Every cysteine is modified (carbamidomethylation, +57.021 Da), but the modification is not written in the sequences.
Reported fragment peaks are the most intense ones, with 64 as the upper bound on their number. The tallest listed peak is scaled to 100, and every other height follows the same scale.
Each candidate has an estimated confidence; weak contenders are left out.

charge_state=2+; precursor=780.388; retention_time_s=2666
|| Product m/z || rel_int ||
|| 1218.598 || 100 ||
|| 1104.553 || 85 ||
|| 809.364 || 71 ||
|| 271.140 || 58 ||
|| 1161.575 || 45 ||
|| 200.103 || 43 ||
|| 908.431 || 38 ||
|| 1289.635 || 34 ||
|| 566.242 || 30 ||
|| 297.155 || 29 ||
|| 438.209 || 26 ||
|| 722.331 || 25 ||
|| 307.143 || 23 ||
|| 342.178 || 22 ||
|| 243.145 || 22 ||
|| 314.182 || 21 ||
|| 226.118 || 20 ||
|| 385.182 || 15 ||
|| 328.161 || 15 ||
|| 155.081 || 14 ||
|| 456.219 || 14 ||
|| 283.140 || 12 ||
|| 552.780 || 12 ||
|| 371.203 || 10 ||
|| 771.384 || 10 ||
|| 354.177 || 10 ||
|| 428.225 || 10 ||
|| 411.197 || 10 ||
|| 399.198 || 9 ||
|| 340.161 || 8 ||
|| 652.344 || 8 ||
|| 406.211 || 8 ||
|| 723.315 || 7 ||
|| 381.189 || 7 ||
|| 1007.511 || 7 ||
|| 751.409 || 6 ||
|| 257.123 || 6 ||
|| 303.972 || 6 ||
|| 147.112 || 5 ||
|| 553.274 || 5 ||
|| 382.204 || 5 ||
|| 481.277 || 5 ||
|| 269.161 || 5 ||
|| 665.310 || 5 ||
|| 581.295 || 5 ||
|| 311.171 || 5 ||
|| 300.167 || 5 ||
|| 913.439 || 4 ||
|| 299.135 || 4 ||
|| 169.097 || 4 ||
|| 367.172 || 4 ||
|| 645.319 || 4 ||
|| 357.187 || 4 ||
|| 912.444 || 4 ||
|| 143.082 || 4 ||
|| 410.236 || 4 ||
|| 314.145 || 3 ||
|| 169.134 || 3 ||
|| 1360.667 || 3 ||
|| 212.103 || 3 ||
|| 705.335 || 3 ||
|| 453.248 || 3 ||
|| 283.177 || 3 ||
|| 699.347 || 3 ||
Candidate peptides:
1) AGAAAGGPVVSGVCVCK (high)
Modified residues: only the fixed ones
Share of listed intensity explained: 81%
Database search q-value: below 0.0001
From protein: Insulin-like growth factor-binding protein 7 (IGFBP7, F1MPP2)
Location: 98-114
Labelled peaks: 147.112 is y1+; 307.143 is y2+; 406.211 is y3+; 566.242 is y4+; 665.310 is y5+; 722.331 is y6+; 809.364 is y7+; 908.431 is y8+; 1104.553 is y10+; 552.780 is y10++; 1161.575 is y11+; 581.295 is y11++; 1218.598 is y12+; 1289.635 is y13+; 645.319 is y13++; 1360.667 is y14+; 200.103 is b3+; 271.140 is b4+; 342.178 is b5+; 399.198 is b6+; 456.219 is b7+; 553.274 is b8+; 652.344 is b9+; 751.409 is b10+; 381.189 is b6-H2O+; 438.209 is b7-H2O+; 243.145 is a4+; 314.182 is a5+; 371.203 is a6+; 428.225 is a7+; 771.384 is prec-H2O++; 143.082 is internal-AA; 155.081 is internal-GP; 212.103 is internal-GGP; 257.123 is internal-AAGG; 283.140 is internal-AGGP; 311.171 is internal-GGPV

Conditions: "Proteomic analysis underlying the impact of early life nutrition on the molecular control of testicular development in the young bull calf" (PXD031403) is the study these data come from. The sample was obtained from Bos taurus. Sample details: material: testes parenchyma. The enzyme used for digestion was trypsin. Mass spectrometer: Q Exactive. Fragmentation method: HCD.